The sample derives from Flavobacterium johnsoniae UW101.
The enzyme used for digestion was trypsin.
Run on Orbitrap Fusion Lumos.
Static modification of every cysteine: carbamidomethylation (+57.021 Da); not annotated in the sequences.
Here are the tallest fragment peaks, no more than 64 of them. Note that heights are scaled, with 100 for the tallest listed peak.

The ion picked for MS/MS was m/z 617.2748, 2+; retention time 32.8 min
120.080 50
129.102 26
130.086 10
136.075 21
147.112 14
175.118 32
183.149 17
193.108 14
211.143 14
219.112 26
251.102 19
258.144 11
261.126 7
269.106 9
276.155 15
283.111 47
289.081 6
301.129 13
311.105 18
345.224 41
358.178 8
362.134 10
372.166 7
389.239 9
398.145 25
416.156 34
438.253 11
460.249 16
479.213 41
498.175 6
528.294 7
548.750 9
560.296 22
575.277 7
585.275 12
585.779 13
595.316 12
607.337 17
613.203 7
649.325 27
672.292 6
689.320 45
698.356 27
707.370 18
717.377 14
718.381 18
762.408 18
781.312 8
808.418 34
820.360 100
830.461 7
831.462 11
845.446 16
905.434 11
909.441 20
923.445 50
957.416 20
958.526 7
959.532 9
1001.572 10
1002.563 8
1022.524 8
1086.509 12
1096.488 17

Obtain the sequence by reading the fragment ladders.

The precursor has m/z 617.2748 and charge 2+, which gives a neutral mass of 1232.535 Da.

From a start of water plus a proton (19.018), the y ions read from the C-terminal end:
y1 147.112: +128.094 = K
y2 276.155: +129.043 = E
y3 389.239: +113.084 = L/I
y? 707.370: +318.131 = an unread stretch
y? 808.418: +101.048 = T
y? 923.445: +115.027 = D
y? 1086.509: +163.064 = Y
End of the y ladder to MH+: 147.03 = M(+15.99)

Reading, N- to C-terminus: M[Oxidation]YDT<318.131>LEK (unresolved stretches are given as masses). Mass does not tell L from I, so L stands for either.

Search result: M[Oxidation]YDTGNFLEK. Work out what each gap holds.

Gap 318.131 -> GNF (318.133)
Peptide mass: 1232.538 Da (calculated).

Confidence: almost certain
Assignments: immonium F = 120.08; y1-18 = 129.10; y1-17 = 130.09; immonium Y = 136.08; y1 = 147.11; y2-18 = 258.14; y2 = 276.16; a2 = 283.11; b2 = 311.11; b3-64 = 362.13; y3 = 389.24; prec-64^2 = 585.28; prec-64^2 13C = 585.78; y6 = 707.37; b7-64 = 781.31; y7 = 808.42; y8-18 = 905.43; y8 = 923.45; y9 = 1086.51
Likely interfering peptide: IPIM[Oxidation]IGGATTSR (2+), giving y1 = 175.12; b2 = 211.14; y7 = 649.33; y8 = 762.41; y9 = 909.44; y10 = 1022.52